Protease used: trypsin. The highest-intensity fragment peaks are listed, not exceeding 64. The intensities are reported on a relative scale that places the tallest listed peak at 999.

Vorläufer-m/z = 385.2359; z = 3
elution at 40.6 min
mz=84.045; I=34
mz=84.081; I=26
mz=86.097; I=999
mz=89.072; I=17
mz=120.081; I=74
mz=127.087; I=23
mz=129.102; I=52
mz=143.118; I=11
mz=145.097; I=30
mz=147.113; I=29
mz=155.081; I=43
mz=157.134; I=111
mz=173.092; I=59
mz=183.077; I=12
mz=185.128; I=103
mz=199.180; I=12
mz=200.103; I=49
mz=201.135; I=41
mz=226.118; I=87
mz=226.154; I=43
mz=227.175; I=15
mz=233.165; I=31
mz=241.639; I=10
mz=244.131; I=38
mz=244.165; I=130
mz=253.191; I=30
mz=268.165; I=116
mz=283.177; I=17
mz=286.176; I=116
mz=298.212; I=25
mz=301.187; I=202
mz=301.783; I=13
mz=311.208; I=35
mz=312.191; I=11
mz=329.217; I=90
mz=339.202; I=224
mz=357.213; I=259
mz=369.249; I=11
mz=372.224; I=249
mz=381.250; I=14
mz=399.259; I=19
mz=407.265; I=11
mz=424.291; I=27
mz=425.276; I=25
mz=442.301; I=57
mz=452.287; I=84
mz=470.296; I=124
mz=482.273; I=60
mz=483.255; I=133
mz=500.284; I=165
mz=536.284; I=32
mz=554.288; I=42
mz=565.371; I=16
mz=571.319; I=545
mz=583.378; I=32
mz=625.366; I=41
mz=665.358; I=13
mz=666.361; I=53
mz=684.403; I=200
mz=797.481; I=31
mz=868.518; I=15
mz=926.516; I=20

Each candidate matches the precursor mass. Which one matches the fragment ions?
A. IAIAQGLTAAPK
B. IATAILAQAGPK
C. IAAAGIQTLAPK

B = IATAILAQAGPK.

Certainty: 0.99
Peak identities: 84.045 is imm(Q-NH3), 84.081 is imm(K-NH3), 86.097 is imm(L/I), 127.087 is int GP-CO, 129.102 is y1-H2O, 145.097 is int AT-CO, 147.113 is y1, 155.081 is int GP, 157.134 is a2, 173.092 is int AT, 185.128 is b2, 199.180 is int IL-CO, 200.103 is int AQ, 226.118 is int AGP, 226.154 is y2-H2O, 227.175 is int IL, 244.131 is int ATA, 244.165 is y2, 268.165 is b3-H2O, 283.177 is y3-H2O, 286.176 is b3, 298.212 is int AIL, 301.187 is y3, 329.217 is a4, 339.202 is b4-H2O, 357.213 is b4, 369.249 is int AILA, 372.224 is y4, 399.259 is int TAIL, 442.301 is a5, 452.287 is b5-H2O, 470.296 is b5, 483.255 is y5-NH3, 500.284 is y5, 554.288 is y6-NH3, 565.371 is b6-H2O, 571.319 is y6, 583.378 is b6, 684.403 is y7, 797.481 is y8, 868.518 is y9